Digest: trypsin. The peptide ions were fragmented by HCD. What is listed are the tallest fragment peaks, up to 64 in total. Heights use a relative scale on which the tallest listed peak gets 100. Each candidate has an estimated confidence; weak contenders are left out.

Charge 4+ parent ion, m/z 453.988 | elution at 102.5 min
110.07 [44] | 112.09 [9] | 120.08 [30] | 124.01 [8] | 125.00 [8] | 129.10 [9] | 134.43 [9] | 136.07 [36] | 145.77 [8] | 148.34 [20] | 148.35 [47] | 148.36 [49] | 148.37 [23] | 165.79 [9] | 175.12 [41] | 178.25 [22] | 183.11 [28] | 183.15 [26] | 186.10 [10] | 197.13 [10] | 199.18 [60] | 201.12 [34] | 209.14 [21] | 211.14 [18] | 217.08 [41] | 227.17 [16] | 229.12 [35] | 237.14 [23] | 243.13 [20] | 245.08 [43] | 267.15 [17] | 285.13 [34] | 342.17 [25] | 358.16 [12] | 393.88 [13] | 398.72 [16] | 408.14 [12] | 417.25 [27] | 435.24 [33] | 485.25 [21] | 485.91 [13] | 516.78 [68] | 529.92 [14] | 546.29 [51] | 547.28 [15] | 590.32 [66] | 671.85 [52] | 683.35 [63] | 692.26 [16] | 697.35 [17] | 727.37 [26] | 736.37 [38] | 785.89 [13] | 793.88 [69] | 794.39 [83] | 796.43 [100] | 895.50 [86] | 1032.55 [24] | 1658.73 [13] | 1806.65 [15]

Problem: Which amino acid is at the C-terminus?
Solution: Arginine, written R.

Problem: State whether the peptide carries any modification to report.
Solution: No reportable modification.

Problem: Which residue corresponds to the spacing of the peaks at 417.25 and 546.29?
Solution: Observed difference: 129.04. Matching residue: glutamate (E). Residue mass: 129.04.

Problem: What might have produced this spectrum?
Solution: ILDEYFHVLHELER
Confidence: 99%

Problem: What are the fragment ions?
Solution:
- 175.12: y1
- 417.25: y3
- 546.29: y4
- 683.35: y5
- 342.17: y5(2+)
- 796.43: y6
- 398.72: y6(2+)
- 895.50: y7
- 1032.55: y8
- 516.78: y8(2+)
- 590.32: y9(2+)
- 393.88: y9(3+)
- 671.85: y10(2+)
- 736.37: y11(2+)
- 793.88: y12(2+)
- 227.17: b2
- 727.37: y11-H2O(2+)
- 199.18: a2
- 201.12: internal-LD-CO
- 209.14: internal-HV-CO
- 217.08: internal-DE-CO
- 229.12: internal-LD
- 237.14: internal-HV
- 243.13: internal-EL
- 245.08: internal-DE
- 285.13: internal-FH
- 408.14: internal-DEY
- 110.07: Imm-H
- 112.09: Imm-R-NH3
- 120.08: Imm-F
- 136.07: Imm-Y
- 794.39: y12(2+)+i

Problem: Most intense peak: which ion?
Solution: m/z 796.43 is assigned as y6, that is, the last 6 residues (LHELER), charge 1+.

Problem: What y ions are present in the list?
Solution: y1, y3, y4, y5, y6, y7, y8, y9, y10, y11 and y12.